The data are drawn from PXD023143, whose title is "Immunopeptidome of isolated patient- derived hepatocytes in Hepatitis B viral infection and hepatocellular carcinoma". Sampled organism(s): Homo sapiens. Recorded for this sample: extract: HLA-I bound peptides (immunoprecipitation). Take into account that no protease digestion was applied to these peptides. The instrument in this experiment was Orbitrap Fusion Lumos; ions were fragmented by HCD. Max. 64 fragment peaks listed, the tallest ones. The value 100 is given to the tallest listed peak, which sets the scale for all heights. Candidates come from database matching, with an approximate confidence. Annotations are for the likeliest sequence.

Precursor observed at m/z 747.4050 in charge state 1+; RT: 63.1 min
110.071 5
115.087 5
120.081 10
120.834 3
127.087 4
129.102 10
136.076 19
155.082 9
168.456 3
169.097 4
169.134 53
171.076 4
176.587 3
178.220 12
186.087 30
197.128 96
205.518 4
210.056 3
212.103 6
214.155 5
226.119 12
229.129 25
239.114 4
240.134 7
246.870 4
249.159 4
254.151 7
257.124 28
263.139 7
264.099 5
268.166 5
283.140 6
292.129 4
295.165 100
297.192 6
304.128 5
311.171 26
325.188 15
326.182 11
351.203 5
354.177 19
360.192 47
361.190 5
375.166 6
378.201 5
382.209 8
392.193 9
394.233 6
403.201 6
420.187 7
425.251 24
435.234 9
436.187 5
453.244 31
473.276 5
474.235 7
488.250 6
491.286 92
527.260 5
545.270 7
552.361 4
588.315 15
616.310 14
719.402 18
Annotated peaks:
295.165 y2
394.233 y3
491.286 y4
186.087 b3
257.124 b4
354.177 b5
453.244 b6
616.310 b7
473.276 y4-H2O
239.114 b4-H2O
435.234 b6-H2O
229.129 a4
326.182 a5
425.251 a6
588.315 a7
226.119 int GAP
268.166 int APV
325.188 int GAPV
360.192 int PVY
136.076 immonium Y
Best match: GAGAPVYL (firm, 98%)
PTMs: none
Chemical formula: C35H54N8O10